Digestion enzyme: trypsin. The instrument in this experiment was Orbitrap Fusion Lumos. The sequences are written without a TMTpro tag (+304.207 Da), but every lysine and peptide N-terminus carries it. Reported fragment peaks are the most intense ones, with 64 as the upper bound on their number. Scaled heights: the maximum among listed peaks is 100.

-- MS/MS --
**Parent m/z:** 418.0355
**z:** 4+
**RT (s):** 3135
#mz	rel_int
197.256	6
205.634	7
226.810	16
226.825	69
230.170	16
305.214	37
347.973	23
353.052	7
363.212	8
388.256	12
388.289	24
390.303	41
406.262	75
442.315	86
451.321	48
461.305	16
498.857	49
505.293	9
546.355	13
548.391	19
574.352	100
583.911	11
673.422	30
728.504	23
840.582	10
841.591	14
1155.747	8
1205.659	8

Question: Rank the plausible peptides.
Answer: TPAVIKK
Match probability: 99%

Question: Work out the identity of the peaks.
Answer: 305.214 tag ion | 406.262 b1 | 442.315 y2++ | 451.321 y1 | 498.857 y3++ | 546.355 a3 | 548.391 y4++ | 574.352 b3 | 583.911 y5++ | 673.422 b4

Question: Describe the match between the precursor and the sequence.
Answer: Compared with the calculated m/z (418.0353), the error amounts to +0.6 ppm.

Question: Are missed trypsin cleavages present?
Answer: 1, located after K6.

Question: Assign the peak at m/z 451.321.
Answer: Peak at m/z 451.321, assigned y1: the last residue (K), charge 1+.